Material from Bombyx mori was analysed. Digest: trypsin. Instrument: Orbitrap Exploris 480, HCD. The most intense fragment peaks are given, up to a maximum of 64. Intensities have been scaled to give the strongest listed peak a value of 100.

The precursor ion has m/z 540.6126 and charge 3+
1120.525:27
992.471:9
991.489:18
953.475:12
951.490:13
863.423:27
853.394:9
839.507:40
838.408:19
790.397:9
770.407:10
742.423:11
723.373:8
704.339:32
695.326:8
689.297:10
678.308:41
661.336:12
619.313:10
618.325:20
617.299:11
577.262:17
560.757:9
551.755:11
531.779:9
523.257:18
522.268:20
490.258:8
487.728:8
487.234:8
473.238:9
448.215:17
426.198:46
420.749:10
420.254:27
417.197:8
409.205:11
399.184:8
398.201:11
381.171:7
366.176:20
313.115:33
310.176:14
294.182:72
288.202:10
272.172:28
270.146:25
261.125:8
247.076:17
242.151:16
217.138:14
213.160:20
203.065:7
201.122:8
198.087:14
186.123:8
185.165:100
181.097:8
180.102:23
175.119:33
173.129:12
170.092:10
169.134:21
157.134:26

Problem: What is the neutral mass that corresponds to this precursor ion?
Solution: 1618.816 Da, which is the difference m/z − 1.00728 multiplied by 3.

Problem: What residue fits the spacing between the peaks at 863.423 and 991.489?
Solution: Difference 128.066, in line with glutamine (Q) (residue mass 128.059).

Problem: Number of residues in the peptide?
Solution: Residues: 14.

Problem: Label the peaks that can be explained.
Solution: 175.12 y1, 185.17 a2, 213.16 b2, 417.20 internal-SSIE, 448.22 y4, 473.24 internal-K(+57.02)TEG, 487.23 y8-H2O++, 487.73 y8-NH3++, 551.76 y9-H2O++, 577.26 y5, 617.30 y10++, 678.31 y6, 695.33 y12-H2O++, 704.34 y12++, 863.42 y7, 991.49 y8, 1120.53 y9

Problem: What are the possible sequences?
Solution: VISSIEQK(+57.02)TEGSER
Posterior probability: 90%

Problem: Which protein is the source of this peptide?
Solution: 14-3-3 protein zeta (14-3-3zeta, Q2F637), residues 63 to 76; it is shared, with other genes numbering 1.

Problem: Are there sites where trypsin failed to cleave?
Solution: No site was missed.

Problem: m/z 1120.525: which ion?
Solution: At m/z 1120.525: y9, corresponding to the last 9 residues (EQKTEGSER), charge 1+.

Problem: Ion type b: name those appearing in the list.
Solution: b2.